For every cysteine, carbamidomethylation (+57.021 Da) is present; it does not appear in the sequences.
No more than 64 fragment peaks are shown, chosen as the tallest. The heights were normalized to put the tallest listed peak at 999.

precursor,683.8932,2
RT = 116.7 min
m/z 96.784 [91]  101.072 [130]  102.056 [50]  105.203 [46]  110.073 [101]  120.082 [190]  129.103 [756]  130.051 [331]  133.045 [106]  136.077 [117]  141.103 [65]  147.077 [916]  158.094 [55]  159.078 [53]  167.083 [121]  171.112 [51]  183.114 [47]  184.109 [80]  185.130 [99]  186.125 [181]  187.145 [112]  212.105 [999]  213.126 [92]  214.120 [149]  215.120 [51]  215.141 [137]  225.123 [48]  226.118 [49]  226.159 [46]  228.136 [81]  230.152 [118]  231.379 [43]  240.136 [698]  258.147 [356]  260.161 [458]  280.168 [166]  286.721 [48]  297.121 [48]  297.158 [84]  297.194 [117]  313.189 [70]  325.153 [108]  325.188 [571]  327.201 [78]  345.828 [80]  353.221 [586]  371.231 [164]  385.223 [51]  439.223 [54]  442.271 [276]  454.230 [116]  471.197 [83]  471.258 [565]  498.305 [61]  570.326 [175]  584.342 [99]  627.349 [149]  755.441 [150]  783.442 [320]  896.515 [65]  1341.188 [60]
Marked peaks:
m/z 783.442: y8
m/z 896.515: y9 +L
m/z 226.159: b2 +KP
m/z 313.189: b3 +S
m/z 471.258: b5 +AS
m/z 584.342: b6 +L
m/z 129.103: y1-H2O
m/z 454.230: b5-NH3
Potential peptides:
- KPSASLPAPSGARK (80%)
- anything else (20%)

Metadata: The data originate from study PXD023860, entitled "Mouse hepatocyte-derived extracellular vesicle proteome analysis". The sample derives from Mus musculus. Sample conditions: strain: AML12; material: extracellular vesicles from hepatocyte conditioned medium; genotype: wild type; medium: serum-free medium; time: 48 h conditioning; extract: ultracentrifugation EV pellet. Protein cleavage by trypsin. The peptides were measured on Q Exactive.